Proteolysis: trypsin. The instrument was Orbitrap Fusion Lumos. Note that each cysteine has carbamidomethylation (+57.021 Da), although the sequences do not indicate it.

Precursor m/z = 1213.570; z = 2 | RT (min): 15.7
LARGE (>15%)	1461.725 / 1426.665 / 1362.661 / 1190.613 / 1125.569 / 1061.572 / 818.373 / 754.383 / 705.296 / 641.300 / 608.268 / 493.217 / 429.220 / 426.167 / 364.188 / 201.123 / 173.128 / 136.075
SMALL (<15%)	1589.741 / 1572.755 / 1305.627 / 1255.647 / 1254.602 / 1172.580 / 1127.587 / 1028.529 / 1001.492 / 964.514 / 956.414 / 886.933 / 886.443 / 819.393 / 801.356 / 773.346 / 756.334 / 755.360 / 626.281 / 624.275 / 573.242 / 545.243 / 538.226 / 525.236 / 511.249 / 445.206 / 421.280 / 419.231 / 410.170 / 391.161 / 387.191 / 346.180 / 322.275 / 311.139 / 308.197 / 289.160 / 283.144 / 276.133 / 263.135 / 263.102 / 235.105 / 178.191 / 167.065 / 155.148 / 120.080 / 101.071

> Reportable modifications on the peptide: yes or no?
Yes, modified as follows: oxidation on M18.

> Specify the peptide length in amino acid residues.
21 residues.

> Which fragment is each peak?
y2 +NR (289.16); y3 +G (346.18); y4 +M(ox) (493.22); y6 +PD (705.30); y7 +L (818.37); y9 +PI (1028.53); y10 +P (1125.57); y11 +E (1254.60); y13 +GD (1426.67); b2 +TV (201.12); b3 +Y (364.19); b4 +F (511.25); b5 +D (626.28); b6 +F (773.35); y4-CH4SO (429.22); y6-CH4SO (641.30); y7-CH4SO (754.38); y7-NH3 (801.36); y9-CH4SO (964.51); y10-CH4SO (1061.57); y11-CH4SO (1190.61); y13-CH4SO (1362.66); y14-CH4SO (1461.73); b5-H2O (608.27); a2 (173.13); int. PPI (308.20); int. DFQ (391.16); int. FDF (410.17); int. PPIL (421.28); int. YFD (426.17); int. FDFQ (538.23); imm Q (101.07); imm F (120.08); imm Y (136.08)

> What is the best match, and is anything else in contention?
TVYFDFQVGDEPPILPDM(ox)GNR
Probability: 0.99

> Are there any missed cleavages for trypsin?
None were missed.

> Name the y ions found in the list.
y2, y3, y4, y6, y7, y9, y10, y11 and y13.